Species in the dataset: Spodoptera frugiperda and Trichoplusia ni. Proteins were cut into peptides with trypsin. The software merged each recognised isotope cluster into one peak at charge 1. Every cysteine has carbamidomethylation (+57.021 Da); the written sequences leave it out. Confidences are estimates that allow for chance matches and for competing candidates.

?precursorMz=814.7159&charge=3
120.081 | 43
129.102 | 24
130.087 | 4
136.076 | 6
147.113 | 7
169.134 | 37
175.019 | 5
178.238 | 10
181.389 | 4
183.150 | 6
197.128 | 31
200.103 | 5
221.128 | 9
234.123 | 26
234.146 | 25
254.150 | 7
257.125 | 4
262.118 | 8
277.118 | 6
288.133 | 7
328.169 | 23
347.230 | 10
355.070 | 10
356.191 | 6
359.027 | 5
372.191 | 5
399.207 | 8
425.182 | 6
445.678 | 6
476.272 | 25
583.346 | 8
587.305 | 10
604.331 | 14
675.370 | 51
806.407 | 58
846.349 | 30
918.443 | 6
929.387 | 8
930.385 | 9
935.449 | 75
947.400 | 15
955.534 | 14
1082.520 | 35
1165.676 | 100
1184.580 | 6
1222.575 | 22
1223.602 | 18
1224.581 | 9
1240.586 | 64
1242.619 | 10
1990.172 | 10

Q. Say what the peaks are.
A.
m/z 147.113: y1 +K
m/z 234.146: y2 +S
m/z 347.230: y3 +L
m/z 476.272: y4 +E
m/z 604.331: y5 +Q
m/z 675.370: y6 +A
m/z 806.407: y7 +M
m/z 935.449: y8 +E
m/z 1082.520: y9 +F
m/z 1240.586: y11 +GT
m/z 254.150: b3 +GVP
m/z 130.087: y1-NH3
m/z 587.305: y5-NH3
m/z 1222.575: y11-H2O
m/z 129.102: a2
m/z 169.134: VP-CO internal
m/z 197.128: VP internal
m/z 200.103: AQ internal
m/z 277.118: FE internal
m/z 328.169: PVM internal
m/z 399.207: PVMA internal
m/z 120.081: imm F

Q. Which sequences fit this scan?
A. GVPVMASNMDTVGTFEMAQELSK
Probability: 99%

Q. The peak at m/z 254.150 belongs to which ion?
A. For m/z 254.150, the assignment is b3: the first 3 residues (GVP), charge 1+.

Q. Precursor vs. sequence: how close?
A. With a calculated m/z of 814.7165, the error comes to -0.7 ppm.